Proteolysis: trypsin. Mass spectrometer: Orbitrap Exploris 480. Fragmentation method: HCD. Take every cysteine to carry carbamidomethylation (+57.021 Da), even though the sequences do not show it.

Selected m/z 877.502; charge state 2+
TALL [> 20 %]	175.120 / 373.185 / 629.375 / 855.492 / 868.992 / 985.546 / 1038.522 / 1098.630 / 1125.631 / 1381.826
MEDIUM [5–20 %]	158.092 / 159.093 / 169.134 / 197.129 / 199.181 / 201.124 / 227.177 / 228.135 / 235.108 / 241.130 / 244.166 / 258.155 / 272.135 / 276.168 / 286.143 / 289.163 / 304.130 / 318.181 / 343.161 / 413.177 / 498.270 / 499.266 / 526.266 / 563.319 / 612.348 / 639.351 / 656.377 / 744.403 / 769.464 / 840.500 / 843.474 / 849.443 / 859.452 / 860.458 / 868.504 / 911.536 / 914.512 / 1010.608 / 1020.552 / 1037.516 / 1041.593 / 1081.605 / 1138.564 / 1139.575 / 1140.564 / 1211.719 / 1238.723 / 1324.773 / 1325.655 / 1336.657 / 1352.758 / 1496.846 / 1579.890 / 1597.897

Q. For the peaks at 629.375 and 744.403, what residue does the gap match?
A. Gap of 115.028 observed, consistent with residue mass 115.027 for aspartate (D).

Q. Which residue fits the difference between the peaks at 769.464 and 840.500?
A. Taking the difference yields 71.036, in agreement with alanine (A), residue mass 71.037.

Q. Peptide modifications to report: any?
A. Negative.

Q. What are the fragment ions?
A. 175.120 [y1 +R]; 289.163 [y2 +N]; 629.375 [y5 +LNL]; 744.403 [y6 +D]; 843.474 [y7 +V]; 914.512 [y8 +A]; 985.546 [y9 +A]; 1098.630 [y10 +I]; 1211.719 [y11 +L]; 1381.826 [y13 +GL]; 1496.846 [y14 +D]; 258.155 [b2 +TR]; 373.185 [b3 +D]; 656.377 [b6 +GLL]; 769.464 [b7 +I]; 840.500 [b8 +A]; 911.536 [b9 +A]; 1010.608 [b10 +V]; 1125.631 [b11 +D]; 563.319 [b11++]; 1238.723 [b12 +L]; 1352.758 [b13 +N]; 1579.890 [b15 +LN]; 158.092 [y1-NH3]; 272.135 [y2-NH3]; 499.266 [y4-NH3]; 612.348 [y5-NH3]; 1081.605 [y10-NH3]; 241.130 [b2-NH3]; 413.177 [b4-NH3]; 526.266 [b5-NH3]; 639.351 [b6-NH3]; 1324.773 [a13]; 868.504 [p-H2O++]; 868.992 [p-NH3++]; 199.181 [LL-CO internal]; 227.177 [LL internal]; 228.135 [LN internal]; 286.143 [DGL internal]; 343.161 [DLN internal]

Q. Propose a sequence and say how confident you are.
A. TRDGLLIAAVDLNLNR 0.99

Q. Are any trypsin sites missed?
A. Missed cleavage count: 1; located after R2.